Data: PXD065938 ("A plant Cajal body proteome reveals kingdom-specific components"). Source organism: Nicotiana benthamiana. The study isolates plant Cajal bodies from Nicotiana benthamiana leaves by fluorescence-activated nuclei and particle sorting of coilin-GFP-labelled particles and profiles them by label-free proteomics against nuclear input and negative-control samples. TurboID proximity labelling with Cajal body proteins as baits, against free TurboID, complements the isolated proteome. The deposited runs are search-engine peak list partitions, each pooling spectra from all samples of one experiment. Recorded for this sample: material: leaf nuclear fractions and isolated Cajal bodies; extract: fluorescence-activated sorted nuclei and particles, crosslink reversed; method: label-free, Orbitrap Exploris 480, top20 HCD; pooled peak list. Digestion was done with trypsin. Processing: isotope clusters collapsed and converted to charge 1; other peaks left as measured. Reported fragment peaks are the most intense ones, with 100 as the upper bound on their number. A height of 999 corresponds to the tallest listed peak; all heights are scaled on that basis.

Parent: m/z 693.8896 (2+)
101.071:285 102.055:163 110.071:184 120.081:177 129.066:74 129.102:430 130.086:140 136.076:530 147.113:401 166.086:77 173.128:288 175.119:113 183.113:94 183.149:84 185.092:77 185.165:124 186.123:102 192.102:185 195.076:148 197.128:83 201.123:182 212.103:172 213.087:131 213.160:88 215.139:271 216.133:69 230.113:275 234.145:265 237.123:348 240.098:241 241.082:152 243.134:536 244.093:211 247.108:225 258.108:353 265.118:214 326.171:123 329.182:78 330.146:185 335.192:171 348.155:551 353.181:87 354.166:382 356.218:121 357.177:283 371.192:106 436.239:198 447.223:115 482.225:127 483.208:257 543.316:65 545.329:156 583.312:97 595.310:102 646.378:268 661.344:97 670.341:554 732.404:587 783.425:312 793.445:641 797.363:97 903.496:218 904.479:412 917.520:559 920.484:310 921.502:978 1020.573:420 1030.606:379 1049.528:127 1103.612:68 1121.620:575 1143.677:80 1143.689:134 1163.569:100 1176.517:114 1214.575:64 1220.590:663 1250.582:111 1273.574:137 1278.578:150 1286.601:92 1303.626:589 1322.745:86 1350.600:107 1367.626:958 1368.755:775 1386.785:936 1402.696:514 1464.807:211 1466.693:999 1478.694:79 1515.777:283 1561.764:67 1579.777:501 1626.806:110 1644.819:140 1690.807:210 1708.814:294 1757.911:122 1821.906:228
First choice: QDILGKPELFAR
Probability correct: 90%
Modifications: none | Monoisotopic mass: 1385.7667 Da | Backbone bonds with an ion: 5 of 11 | Order taken from the database: Q1-D2, G5-K6, P7-A11
What each peak is:
| m/z | ion |
|---|---|
| 175.119 | y1 |
| 732.404 | y6 |
| 917.520 | y8 |
| 1030.606 | y9 |
| 1143.689 | y10 |
| 244.093 | b2 |
| 357.177 | b3 |
| 101.071 | a1 |
| 329.182 | a3 |
| 102.055 | imm(E) |
| 120.081 | imm(F) |